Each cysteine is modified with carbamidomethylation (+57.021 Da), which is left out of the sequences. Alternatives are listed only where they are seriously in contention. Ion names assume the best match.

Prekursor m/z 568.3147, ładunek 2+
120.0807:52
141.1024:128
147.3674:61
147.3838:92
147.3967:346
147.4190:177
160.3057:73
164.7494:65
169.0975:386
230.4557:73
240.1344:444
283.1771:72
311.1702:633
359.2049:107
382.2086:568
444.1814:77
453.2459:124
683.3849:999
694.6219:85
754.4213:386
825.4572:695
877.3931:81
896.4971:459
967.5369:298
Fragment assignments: [(141.10, "a2"), (169.10, "b2"), (240.13, "b3"), (283.18, "a4"), (311.17, "b4"), (382.21, "b5"), (453.25, "b6"), (683.38, "y6"), (754.42, "y7"), (825.46, "y8"), (896.50, "y9"), (967.54, "y10")]
Possible identities:
1) APAAAASPPRAR	60%
2) something else	40%
Precursor neutral mass: 1134.615 Da

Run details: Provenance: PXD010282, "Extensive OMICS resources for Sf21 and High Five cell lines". Species in the dataset: Spodoptera frugiperda and Trichoplusia ni. Conditions of this sample: strain: High Five; material: cells; extract: tryptic peptides, high pH reversed-phase prefractionated; method: MaxQuant Andromeda peak list, HCD FTMS. Protease for the digest: trypsin. Charge deconvolution was applied to those fragments whose charge was readable.